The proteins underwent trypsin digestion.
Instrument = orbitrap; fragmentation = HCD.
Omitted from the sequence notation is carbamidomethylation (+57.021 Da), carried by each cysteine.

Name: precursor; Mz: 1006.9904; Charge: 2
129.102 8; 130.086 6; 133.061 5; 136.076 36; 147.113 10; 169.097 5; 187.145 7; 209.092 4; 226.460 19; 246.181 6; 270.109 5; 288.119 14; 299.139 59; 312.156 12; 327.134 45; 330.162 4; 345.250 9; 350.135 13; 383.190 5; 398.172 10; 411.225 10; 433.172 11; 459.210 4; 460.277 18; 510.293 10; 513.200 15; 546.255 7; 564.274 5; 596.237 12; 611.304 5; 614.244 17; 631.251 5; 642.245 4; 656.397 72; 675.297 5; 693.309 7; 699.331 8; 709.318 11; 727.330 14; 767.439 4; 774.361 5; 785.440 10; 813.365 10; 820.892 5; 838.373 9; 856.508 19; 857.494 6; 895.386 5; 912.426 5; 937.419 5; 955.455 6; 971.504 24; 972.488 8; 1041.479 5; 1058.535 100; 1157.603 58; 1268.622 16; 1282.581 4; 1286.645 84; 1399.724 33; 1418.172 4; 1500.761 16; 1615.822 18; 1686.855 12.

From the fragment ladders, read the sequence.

The precursor ion (m/z 1006.9904, charge 2+) has a neutral mass of 2011.966 Da.

y-ion series, C-terminus onward, starting at 19.018 (water plus a proton):
y1 147.113: +128.095 = K
y2 246.181: +99.068 = V
y3 345.250: +99.069 = V
y4 460.277: +115.027 = D
y6 656.397: +196.120 = a gap (could be P + V, in either order)
y7 785.440: +129.043 = E
y? 971.504: +186.064 = a gap (could be W, or A + D, or E + G, in either order)
y? 1058.535: +87.031 = S
y? 1157.603: +99.068 = V
y? 1286.645: +129.042 = E
y? 1399.724: +113.079 = L/I
y? 1686.855: +287.131 = a gap (could be M + R, or T + W, in either order)
How far from the last y ion to MH+? 326.12 = tentatively Y + Y

b ions read from the N-terminal end; the starting point is a proton (1.007):
b2 327.134: +326.127 = tentatively Y + Y
b3 398.172: +71.038 = A
b4 513.200: +115.028 = D
b5 614.244: +101.044 = T
b6 727.330: +113.086 = L/I

Partial sequence: [326.127 Da]ADTLEVS[186.064 Da]E[196.120 Da]DVVK. Read L as L or I.

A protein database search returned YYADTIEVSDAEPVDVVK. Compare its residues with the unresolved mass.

Gap 326.127 -> YY (326.127)
Gap 186.064 -> DA (186.064)
Gap 196.120 -> PV (196.121)
The whole peptide comes to 2011.963 Da, against 2011.966 measured.

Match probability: 99%
Peak annotations:
m/z 147.11: y1
m/z 246.18: y2
m/z 345.25: y3
m/z 460.28: y4
m/z 656.40: y6
m/z 785.44: y7
m/z 971.50: y9
m/z 1058.54: y10
m/z 1157.60: y11
m/z 1286.65: y12
m/z 1399.72: y13
m/z 1615.82: y15
m/z 1686.86: y16
m/z 327.13: b2
m/z 398.17: b3
m/z 513.20: b4
m/z 614.24: b5
m/z 727.33: b6
m/z 129.10: y1-H2O
m/z 130.09: y1-NH3
m/z 596.24: b5-H2O
m/z 709.32: b6-H2O
m/z 299.14: a2
m/z 699.33: a6
m/z 270.11: int ADT-H2O
m/z 288.12: int ADT
m/z 312.16: int PVD
m/z 350.14: int YAD
m/z 411.23: int PVDV
m/z 459.21: int DTIE
m/z 510.29: int PVDVV
m/z 136.08: immonium Y